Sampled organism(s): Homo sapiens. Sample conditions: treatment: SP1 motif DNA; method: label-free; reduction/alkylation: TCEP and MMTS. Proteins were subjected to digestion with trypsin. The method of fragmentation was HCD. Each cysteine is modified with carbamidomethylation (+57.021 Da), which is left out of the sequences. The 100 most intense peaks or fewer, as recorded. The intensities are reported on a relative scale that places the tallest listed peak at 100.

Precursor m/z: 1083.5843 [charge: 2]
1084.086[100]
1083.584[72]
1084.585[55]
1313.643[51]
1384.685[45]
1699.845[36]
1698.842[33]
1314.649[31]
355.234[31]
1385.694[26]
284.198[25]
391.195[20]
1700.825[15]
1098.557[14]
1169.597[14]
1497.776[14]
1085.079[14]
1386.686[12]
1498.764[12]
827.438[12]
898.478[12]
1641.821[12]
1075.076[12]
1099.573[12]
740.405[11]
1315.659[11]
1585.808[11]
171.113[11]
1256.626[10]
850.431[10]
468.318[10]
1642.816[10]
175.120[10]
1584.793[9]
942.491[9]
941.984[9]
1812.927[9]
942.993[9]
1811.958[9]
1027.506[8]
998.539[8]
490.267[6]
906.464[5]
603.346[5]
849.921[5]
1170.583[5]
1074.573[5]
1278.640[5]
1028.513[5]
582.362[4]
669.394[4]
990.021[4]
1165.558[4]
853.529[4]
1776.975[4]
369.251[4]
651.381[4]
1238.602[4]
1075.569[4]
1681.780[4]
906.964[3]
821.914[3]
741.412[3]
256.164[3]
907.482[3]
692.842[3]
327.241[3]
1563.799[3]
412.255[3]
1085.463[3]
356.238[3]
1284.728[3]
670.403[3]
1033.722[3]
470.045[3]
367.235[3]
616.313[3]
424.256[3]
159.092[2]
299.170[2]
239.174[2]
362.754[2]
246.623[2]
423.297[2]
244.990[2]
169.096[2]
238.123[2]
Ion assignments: 171.113 -> b2 | 175.120 -> y1 | 284.198 -> b3 | 299.170 -> int(ALGG) | 327.241 -> a4 | 355.234 -> b4 | 356.238 -> b4 iso1 | 391.195 -> y3 | 468.318 -> b5 | 490.267 -> y4 | 582.362 -> b7 | 603.346 -> y5 | 651.381 -> b8-H2O | 669.394 -> b8 | 670.403 -> b8 iso1 | 692.842 -> y14++ | 740.405 -> y6 | 741.412 -> y6 iso1 | 827.438 -> y7 | 849.921 -> y18++ | 853.529 -> b10 | 898.478 -> y8 | 906.464 -> y19++ | 906.964 -> y19++ iso1 | 941.984 -> y20++ | 942.491 -> y20++ iso1 | 942.993 -> y20++ iso2 | 990.021 -> y21-NH3++ | 998.539 -> y21++ | 1027.506 -> y9 | 1028.513 -> y9 iso1 | 1074.573 -> precursor-H2O++ | 1075.076 -> precursor-NH3++ | 1075.569 -> precursor-NH3++ iso1 | 1083.584 -> precursor++ | 1084.086 -> precursor++ iso1 | 1084.585 -> precursor++ iso2 | 1085.079 -> precursor++ iso3 | 1098.557 -> y10 | 1169.597 -> y11 | 1238.602 -> y12-H2O | 1256.626 -> y12 | 1313.643 -> y13 | 1314.649 -> y13 iso1 | 1315.659 -> y13 iso2 | 1384.685 -> y14 | 1385.694 -> y14 iso1 | 1386.686 -> y14 iso2 | 1497.776 -> y15 | 1563.799 -> b18 | 1584.793 -> y16 | 1585.808 -> y16 iso1 | 1641.821 -> y17 | 1642.816 -> y17 iso1 | 1698.842 -> y18 | 1699.845 -> y18 iso1
Proposed sequence: AVLALGGSLAGSAAEASHLVTDR (prob. 0.99)
Mods: none; Formula: C92H156N28O32; Calculated monoisotopic mass: 2165.1440 Da; Share of listed intensity explained: 86%; Bonds covered: 20 of 22; From protein: Mediator of DNA damage checkpoint protein 1 (MDC1, Q14676); Residues: 1908-1930; Organism: Homo sapiens; Measured neutral mass: 2165.154 Da; Order not shown by the fragments: A1-V2, T21-D22